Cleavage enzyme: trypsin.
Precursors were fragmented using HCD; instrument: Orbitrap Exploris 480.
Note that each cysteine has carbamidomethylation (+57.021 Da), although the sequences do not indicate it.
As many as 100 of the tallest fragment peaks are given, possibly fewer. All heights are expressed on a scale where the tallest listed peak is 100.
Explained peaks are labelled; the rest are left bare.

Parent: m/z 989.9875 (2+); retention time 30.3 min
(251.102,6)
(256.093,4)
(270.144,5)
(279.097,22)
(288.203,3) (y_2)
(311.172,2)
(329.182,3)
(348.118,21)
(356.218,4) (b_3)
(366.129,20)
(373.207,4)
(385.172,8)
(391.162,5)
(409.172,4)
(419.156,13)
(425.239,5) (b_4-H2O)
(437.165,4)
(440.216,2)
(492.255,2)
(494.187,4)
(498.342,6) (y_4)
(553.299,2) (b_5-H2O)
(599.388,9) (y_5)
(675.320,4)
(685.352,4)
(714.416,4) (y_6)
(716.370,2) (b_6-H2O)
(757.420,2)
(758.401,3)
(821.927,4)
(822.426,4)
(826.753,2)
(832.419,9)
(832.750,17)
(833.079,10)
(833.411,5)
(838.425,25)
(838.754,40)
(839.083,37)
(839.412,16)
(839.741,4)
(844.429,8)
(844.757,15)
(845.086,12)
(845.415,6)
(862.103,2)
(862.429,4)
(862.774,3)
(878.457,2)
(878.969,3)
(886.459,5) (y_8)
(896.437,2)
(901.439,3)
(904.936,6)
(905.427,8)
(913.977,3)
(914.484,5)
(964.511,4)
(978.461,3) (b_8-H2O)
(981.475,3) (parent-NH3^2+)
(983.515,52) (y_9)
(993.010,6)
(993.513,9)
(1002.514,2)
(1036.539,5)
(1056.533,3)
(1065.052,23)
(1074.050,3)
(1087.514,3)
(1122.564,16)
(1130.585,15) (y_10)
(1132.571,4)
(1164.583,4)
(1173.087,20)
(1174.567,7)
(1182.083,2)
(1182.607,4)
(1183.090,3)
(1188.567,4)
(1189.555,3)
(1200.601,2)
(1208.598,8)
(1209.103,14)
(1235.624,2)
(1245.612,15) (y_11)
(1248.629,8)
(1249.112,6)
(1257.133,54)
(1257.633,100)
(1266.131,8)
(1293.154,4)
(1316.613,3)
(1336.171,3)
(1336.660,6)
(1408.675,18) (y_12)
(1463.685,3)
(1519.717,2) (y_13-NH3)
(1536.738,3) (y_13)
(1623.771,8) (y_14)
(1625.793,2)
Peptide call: ELLSQYDFPGDDTPIIR
Posterior probability: 99%
Close rivals: none
Calculated mass: 1977.9684 Da
Error: -4.0 ppm
Matched intensity: 18%
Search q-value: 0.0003
Order not fixed by the main ion series: E1-L3, G10-D11, P14-I15, I16-R17